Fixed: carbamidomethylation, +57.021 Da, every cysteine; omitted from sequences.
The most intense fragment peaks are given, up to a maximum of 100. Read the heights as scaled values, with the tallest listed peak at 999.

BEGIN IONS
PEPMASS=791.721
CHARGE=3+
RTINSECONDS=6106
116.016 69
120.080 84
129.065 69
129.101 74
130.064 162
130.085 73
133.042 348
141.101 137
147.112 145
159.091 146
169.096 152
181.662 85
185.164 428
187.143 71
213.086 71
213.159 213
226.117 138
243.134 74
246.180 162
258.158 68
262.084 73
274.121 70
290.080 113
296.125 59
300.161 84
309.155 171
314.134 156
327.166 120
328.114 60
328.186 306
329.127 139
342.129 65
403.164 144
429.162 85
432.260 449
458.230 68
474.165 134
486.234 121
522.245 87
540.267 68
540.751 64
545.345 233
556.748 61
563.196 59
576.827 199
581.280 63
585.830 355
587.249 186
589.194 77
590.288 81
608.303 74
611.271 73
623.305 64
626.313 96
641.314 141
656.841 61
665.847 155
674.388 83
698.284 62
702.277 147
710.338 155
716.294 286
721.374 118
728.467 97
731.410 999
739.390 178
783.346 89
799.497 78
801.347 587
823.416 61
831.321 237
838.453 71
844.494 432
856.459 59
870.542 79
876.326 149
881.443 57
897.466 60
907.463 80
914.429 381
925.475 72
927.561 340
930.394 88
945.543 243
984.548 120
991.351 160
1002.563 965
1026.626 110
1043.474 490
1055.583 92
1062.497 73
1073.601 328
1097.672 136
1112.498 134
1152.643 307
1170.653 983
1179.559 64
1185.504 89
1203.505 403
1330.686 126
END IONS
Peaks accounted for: 731.41 (y6), 1170.65 (y11), 1002.56 (y9), 801.35 (b7), 1043.47 (b9), 432.26 (y3), 844.49 (y7), 185.16 (a2), 1203.51 (b10), 914.43 (b8), 585.83 (y11 2+), 133.04 (imm C(cam)), 1073.60 (y10), 1152.64 (y11-H2O), 328.19 (b3), 716.29 (internal-PDTCIE), 945.54 (y8), 545.35 (y4), 213.16 (b2), 576.83 (y11-H2O 2+), 587.25 (internal-PDTCI), 246.18 (y2), 314.13 (internal-PDT), 665.85 (y12 2+), 169.10 (internal-PA), 159.09 (imm W), 147.11 (y1), 403.16 (internal-CIE), 641.31 (b6), 329.13 (internal-CPA), 226.12 (internal-PAG), 141.10 (internal-PA-CO), 474.17 (internal-PDTC), 1330.69 (y12), 486.23 (internal-GEIW), 327.17 (internal-PAGT), 984.55 (y9-H2O), 290.08 (internal-EC), 1055.58 (y10-H2O), 1185.50 (b10-H2O), 429.16 (internal-DPDT), 674.39 (y5), 129.10 (y1-H2O), 243.13 (internal-IE), 262.08 (internal-TC), 130.09 (y1-NH3), 213.09 (internal-DP), 274.12 (internal-CI), 129.07 (internal-AG), 540.27 (b5), 623.31 (b6-H2O), 656.84 (y12-H2O 2+), 328.11 (internal-DPD), 296.13 (internal-PDT-H2O), 563.20 (internal-CIEC)
Putative IDs:
#1 IVDPDTCIECPAGTIGEIWVK 99%
PTMs: only the fixed ones | Theoretical neutral mass: 2372.1392 Da | Share of listed intensity explained: 74% | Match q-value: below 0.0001 | Taxon: Mycobacterium tuberculosis | Order not fixed by the main ion series: I1-V2, P4-D5

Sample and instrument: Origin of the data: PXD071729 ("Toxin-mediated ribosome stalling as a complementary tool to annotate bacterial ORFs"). The sample material stems from Mycobacterium tuberculosis H37Rv. Proteolytic enzyme: trypsin. Instrument = Orbitrap Eclipse.